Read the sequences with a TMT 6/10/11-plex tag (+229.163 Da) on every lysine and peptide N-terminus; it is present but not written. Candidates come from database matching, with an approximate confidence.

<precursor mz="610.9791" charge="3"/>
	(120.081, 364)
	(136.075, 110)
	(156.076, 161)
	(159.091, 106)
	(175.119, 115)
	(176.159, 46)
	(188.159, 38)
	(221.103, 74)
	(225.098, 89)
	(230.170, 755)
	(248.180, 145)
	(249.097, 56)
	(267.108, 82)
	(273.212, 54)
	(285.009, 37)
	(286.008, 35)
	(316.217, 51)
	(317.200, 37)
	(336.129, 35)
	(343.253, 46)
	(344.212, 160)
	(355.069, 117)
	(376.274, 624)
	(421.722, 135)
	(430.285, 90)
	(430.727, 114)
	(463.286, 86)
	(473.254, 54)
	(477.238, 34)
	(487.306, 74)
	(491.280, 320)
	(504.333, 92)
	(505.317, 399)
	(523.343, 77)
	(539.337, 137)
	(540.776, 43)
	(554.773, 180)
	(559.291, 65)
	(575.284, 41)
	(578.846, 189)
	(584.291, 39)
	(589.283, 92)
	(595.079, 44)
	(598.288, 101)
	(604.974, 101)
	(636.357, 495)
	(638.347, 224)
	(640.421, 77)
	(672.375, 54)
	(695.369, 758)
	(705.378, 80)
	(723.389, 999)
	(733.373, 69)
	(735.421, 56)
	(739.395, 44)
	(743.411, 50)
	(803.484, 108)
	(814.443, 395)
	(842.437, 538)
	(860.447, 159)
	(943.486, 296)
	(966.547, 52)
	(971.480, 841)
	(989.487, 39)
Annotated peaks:
y1 +K 376.274
y2 +E 505.317
y3 +M 636.357
y4 +S 723.389
y5 +H 860.447
y5^2 430.727
y6 +E 989.487
b1 +N 344.212
b2 +F 491.280
b3 +F 638.347
b4 +G 695.369
b5 +F 842.437
b6 +E 971.480
b7^2 +H 554.773
b8^2 +S 598.288
y2-H2O 487.306
y4-H2O 705.378
y5-H2O^2 421.722
b8-H2O^2 589.283
a1 316.217
a2 463.286
a5 814.443
a6 943.486
parent-H2O^3 604.974
internal HS 225.098
internal EH-H2O 249.097
internal EH 267.108
imm F 120.081
intact tag 230.170
Best hit: NFFGFEHSMEK (firm)
Mods: only the fixed ones | Elemental formula: C79[13C]8H125N17[15N]2O22S | Calculated monoisotopic mass: 1829.9176 Da | Bonds covered: 10 of 10 | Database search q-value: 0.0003 | Taxon: Drosophila melanogaster | Precursor neutral mass: 1829.915 Da | Order not shown by the fragments: none

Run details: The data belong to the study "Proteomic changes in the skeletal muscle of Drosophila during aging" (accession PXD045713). Organism of origin: Drosophila melanogaster. Sample details: run type: fraction series; strain: w1118; material: thorax (skeletal muscle), male; mixed conditions: age 1 week and 8 weeks; fraction: 4. The digestion used trypsin. The mass spectrometer used was Orbitrap Fusion, with HCD as the fragmentation method.